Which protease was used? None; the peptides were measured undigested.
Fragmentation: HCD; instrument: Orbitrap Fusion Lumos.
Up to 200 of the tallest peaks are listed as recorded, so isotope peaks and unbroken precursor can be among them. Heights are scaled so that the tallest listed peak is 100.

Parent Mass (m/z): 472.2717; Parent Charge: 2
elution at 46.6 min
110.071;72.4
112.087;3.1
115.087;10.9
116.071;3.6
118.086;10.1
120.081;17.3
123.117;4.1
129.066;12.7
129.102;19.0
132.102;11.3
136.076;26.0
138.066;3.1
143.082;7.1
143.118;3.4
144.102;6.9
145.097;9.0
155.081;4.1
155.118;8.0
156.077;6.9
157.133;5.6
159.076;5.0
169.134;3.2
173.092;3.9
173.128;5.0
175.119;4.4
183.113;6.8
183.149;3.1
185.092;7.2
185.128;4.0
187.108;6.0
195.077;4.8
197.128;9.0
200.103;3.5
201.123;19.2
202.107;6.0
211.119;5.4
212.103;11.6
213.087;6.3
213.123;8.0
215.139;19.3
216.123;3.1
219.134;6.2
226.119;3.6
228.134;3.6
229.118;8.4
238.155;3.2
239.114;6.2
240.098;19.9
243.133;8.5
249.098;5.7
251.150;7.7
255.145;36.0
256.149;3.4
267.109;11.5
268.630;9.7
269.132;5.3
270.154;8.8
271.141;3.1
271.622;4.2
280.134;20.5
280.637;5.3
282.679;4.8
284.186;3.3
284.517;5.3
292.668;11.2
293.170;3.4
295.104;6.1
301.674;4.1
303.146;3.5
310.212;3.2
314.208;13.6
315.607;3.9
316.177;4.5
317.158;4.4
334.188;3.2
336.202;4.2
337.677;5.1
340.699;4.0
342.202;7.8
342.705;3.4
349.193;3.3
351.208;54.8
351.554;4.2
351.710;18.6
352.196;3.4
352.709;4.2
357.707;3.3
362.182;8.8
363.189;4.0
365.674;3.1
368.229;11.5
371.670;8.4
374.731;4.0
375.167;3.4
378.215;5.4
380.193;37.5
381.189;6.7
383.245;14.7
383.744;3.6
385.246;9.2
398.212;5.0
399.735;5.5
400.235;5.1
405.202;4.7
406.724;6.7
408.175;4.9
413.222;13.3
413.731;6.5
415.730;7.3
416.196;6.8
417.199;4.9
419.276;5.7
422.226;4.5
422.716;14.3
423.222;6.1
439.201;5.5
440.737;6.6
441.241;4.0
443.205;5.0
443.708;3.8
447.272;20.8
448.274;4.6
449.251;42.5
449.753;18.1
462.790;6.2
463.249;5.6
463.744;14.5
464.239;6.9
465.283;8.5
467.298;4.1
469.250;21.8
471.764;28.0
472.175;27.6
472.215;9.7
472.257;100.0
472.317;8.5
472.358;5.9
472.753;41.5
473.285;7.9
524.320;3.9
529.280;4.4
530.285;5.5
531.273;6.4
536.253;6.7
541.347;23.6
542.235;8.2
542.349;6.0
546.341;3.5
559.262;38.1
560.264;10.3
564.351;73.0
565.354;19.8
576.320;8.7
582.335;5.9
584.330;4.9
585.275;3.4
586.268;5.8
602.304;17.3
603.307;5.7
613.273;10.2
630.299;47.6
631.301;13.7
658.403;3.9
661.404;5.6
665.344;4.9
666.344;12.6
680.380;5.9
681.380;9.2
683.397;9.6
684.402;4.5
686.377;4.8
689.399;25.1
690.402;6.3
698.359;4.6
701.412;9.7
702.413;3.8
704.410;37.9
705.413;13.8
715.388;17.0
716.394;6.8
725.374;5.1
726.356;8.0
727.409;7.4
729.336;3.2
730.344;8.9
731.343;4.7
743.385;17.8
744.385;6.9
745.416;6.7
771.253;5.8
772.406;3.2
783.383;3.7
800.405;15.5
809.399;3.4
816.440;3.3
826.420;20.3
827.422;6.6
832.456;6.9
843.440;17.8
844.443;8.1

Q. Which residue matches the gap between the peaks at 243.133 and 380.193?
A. The gap amounts to 137.060; the matching residue is histidine (H) at residue mass 137.059.

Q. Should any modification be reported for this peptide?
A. No modification to report.

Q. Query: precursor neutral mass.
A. 942.529 Da, calculated as (m/z − 1.00728) × 2.

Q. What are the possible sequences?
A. LEHPVLHV
Match confidence: 99%

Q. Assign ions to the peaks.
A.
Imm-H: 110.071
y1: 118.086
a2: 215.139
b2: 243.133
y2: 255.145
y2 isotope: 256.149
y5++: 282.679
PVL internal: 310.212
HPV internal: 334.188
y6++: 351.208
y6++ isotope: 351.710
a3: 352.196
b3-H2O: 362.182
b3-H2O isotope: 363.189
y3: 368.229
b3: 380.193
y7-H2O++: 406.724
b7++: 413.731
y7++: 415.730
HPVL internal: 447.272
HPVL internal isotope: 448.274
y4: 467.298
y5: 564.351
y5 isotope: 565.354
a6: 661.404
b6: 689.399
b6 isotope: 690.402
y6: 701.412
y6 isotope: 702.413

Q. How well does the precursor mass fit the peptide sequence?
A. m/z calculated: 472.2716. Resulting error: +0.2 ppm.

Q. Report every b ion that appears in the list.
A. b2, b3, b6 and b7.